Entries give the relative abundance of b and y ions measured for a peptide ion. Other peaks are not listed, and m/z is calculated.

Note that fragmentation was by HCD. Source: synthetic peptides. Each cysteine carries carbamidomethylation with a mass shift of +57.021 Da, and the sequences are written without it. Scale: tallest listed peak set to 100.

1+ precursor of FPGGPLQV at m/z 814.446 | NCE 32
245.128 (I=28) [b2],
246.145 (I=60) [y2],
302.150 (I=22) [b3],
359.171 (I=64) [b4],
456.282 (I=61) [y4],
513.303 (I=20) [y5],
569.308 (I=80) [b6],
667.377 (I=33) [y7],
697.367 (I=100) [b7]

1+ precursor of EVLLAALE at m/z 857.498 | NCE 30
148.060 (I=4) [y1],
229.118 (I=48) [b2],
261.145 (I=19) [y2],
332.182 (I=6) [y3],
342.202 (I=100) [b3],
455.286 (I=33) [b4],
516.303 (I=5) [y5],
526.324 (I=40) [b5],
597.361 (I=50) [b6]

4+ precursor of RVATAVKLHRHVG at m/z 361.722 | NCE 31
175.108 (I=7) [y2],
214.634 (I=2) [b4++],
234.638 (I=2) [y4++],
256.177 (I=87) [b2],
303.167 (I=18) [y5++],
312.167 (I=12) [y3],
315.863 (I=5) [y8+++],
327.214 (I=100) [b3],
339.542 (I=4) [y9+++],
359.709 (I=23) [y6++],
363.735 (I=3) [b7++],
378.240 (I=4) [b10+++],
423.756 (I=80) [y7++],
423.927 (I=18) [b11+++],
428.262 (I=41) [b4],
468.268 (I=32) [y4],
473.291 (I=55) [y8++],
488.806 (I=1) [b9++],
499.299 (I=35) [b5],
508.809 (I=54) [y9++],
559.333 (I=17) [y10++],
566.857 (I=5) [b10++],
594.852 (I=2) [y11++],
598.367 (I=6) [b6],
605.327 (I=56) [y5],
718.411 (I=49) [y6],
726.462 (I=2) [b7],
846.506 (I=15) [y7],
945.574 (I=2) [y8],
1016.611 (I=1) [y9]

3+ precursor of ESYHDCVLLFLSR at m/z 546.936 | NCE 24
175.119 (I=2) [y1],
261.655 (I=10) [y4++],
262.151 (I=12) [y2],
318.197 (I=9) [y5++],
374.739 (I=3) [y6++],
375.235 (I=33) [y3],
396.634 (I=4) [b6++],
446.169 (I=9) [b7++],
502.711 (I=12) [b8++],
522.303 (I=100) [y4],
559.253 (I=4) [b9++],
635.388 (I=80) [y5],
711.864 (I=2) [y11++],
748.472 (I=21) [y6],
755.380 (I=1) [y12++],
792.262 (I=9) [b6],
891.330 (I=32) [b7],
1004.414 (I=22) [b8],
1117.498 (I=6) [b9]